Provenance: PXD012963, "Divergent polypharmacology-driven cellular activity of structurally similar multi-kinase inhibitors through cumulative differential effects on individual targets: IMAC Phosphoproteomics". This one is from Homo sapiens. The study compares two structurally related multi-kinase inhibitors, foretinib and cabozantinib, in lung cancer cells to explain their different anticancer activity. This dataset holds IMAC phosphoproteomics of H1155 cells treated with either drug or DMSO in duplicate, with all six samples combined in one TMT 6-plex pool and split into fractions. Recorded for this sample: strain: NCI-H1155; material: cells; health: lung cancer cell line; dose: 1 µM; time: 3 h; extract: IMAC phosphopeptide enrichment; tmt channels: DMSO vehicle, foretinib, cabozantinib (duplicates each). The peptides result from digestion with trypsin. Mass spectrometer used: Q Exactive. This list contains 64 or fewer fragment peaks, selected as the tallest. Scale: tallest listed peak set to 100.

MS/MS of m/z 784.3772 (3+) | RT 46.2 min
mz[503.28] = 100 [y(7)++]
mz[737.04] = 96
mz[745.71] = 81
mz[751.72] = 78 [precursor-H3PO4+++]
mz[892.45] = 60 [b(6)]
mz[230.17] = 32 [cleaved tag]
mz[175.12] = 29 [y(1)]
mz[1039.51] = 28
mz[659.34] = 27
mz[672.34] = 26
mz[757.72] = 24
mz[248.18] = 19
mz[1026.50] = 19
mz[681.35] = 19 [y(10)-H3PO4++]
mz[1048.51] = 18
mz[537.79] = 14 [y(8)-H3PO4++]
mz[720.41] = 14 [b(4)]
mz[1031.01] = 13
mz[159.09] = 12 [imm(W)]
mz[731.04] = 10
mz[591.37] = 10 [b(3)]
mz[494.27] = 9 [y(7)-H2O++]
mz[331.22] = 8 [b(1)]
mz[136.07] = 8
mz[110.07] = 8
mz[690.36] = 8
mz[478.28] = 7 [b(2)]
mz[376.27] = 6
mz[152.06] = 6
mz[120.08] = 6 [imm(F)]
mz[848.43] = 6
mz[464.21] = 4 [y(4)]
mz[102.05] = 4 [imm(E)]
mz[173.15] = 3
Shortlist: {"(+229.16)-TFLEGDWTS(+79.97)PSK(+229.16)SSDR": 0.75, "(+229.16)-TFLEGDWTSPS(+79.97)K(+229.16)SSDR": 0.10}
The fragments leave the site open.
Taxon: Homo sapiens
Precursor neutral mass: 2350.110 Da